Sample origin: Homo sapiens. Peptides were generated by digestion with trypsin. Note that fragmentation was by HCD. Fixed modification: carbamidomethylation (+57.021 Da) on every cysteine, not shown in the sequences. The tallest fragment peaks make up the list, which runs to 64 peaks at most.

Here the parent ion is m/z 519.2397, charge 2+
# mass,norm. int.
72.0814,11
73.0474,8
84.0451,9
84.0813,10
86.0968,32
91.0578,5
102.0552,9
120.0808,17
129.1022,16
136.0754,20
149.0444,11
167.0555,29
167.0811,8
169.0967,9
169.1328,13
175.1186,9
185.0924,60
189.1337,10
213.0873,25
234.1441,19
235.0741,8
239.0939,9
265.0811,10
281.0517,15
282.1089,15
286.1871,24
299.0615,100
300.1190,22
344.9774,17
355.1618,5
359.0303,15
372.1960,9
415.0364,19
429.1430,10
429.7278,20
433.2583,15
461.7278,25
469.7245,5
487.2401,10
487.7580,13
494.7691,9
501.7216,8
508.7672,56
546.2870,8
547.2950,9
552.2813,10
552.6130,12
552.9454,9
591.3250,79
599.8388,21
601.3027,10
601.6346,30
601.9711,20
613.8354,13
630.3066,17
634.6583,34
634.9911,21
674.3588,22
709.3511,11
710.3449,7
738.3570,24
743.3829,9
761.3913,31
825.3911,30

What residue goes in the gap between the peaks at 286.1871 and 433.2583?
With a residue mass of 147.0684, phenylalanine (F) matches the gap of 147.0712.

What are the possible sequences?
DPSM(ox)ASFPR(me)
ID confidence: very strong, 99%

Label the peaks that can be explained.
F immonium 120.0808 | a2 185.0924 | y1 189.1337 | b2 213.0873 | b3-18 282.1089 | y2 286.1871 | b3 300.1190 | b4-18 429.1430 | y8-64^2+ 429.7278 | y3 433.2583 | y8^2+ 461.7278 | prec-64^2+ 487.2401 | y5 591.3250 | y6-64 674.3588 | y6 738.3570 | y7-64 761.3913 | y7 825.3911

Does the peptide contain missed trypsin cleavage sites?
No missed cleavages.